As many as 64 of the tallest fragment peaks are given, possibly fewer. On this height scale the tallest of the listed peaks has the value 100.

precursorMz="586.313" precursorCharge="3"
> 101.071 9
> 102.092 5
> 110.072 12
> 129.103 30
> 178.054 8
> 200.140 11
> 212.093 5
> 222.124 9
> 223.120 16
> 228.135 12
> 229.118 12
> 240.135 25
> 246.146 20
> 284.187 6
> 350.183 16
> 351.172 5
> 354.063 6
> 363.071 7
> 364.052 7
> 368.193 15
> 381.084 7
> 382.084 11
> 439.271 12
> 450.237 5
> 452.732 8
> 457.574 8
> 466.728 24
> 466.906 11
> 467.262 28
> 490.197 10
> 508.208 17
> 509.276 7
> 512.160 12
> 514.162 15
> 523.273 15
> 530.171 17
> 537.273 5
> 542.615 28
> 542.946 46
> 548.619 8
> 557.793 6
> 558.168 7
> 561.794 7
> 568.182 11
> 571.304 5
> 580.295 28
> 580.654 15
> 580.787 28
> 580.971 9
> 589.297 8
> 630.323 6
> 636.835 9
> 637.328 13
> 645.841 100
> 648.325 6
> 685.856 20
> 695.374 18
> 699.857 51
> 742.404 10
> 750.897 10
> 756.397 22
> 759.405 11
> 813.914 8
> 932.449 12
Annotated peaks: 246.146 is y_2 +NL; 561.794 is y_9 2+; 645.841 is y_11 2+ +PA; 695.374 is y_12 2+ +V; 759.405 is y_13 2+ +Q; 240.135 is b_2 +[-17.0265]-QK; 368.193 is b_3 +Q; 467.262 is b_4 +V; 557.793 is b_10 2+; 699.857 is b_12 2+ +FH; 756.397 is b_13 2+ +I; 228.135 is y_2-H2O; 229.118 is y_2-NH3; 636.835 is y_11-H2O 2+; 637.328 is y_11-NH3 2+; 750.897 is y_13-NH3 2+; 222.124 is b_2-H2O; 350.183 is b_3-H2O; 450.237 is b_4-NH3; 439.271 is a_4; 648.325 is int PAHARD; 101.071 is Imm-Q; 110.072 is Imm-H
Best hit: [-17.0265]-QKQVPAHARDFHINL (very high, 99%)
Chemical formula: C79H121N25O21; Explained intensity: 45%; Cleavages seen: 7 of 14; Protein match: Complement factor B (CFB, P00751); Location: 731-745; Precursor neutral mass: 1755.917 Da; Order not fixed by the main ion series: Q1-K2, P5-A6, H7-D10, F11-H12, N14-L15

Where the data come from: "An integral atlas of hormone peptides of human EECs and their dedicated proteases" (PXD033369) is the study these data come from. This sample is of Homo sapiens origin. Human ileum-derived organoids with doxycycline-inducible NEUROG3 were differentiated into enteroendocrine cells to study prohormone processing. CRISPR-Cas9 knockouts of hormone-processing proteases (PCSK1, PCSK2, PCSK1/PCSK2, CPE, CPB1 and others) were compared with parental and wild-type sibling clones by peptidomics of intracellular lysates and stimulated secretomes, in technical triplicates. Sample details: genotype: wild type. Take into account that no protease digestion was applied to these peptides. For these measurements the instrument was Orbitrap Exploris 480.